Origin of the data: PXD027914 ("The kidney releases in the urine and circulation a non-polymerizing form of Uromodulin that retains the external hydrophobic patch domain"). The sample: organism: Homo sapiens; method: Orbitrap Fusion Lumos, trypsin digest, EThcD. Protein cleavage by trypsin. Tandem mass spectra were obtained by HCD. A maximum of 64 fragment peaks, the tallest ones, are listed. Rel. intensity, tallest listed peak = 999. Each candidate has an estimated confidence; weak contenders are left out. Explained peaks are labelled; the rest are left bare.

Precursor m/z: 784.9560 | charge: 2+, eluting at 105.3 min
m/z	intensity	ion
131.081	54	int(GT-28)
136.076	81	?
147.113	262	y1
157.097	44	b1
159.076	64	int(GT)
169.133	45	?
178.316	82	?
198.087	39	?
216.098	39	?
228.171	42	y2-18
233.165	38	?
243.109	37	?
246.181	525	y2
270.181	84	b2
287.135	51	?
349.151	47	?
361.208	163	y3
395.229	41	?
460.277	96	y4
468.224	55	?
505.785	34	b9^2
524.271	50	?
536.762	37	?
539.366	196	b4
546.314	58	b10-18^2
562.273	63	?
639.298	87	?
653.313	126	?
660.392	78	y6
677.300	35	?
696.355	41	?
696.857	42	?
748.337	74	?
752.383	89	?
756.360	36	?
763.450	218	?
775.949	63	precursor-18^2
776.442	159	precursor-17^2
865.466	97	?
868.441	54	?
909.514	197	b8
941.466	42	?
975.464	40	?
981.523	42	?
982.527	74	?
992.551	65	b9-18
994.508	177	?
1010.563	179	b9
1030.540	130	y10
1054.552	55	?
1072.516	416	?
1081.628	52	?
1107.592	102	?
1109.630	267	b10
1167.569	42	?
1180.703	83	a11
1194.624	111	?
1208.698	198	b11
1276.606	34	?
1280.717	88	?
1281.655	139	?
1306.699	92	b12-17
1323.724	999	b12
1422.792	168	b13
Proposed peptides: {"(+43.01)-LILRPGTDTVVDVK": "good, 85%"}
PTMs: carbamylation on the N-terminus | Error: +2.6 ppm | Precursor neutral mass: 1567.897 Da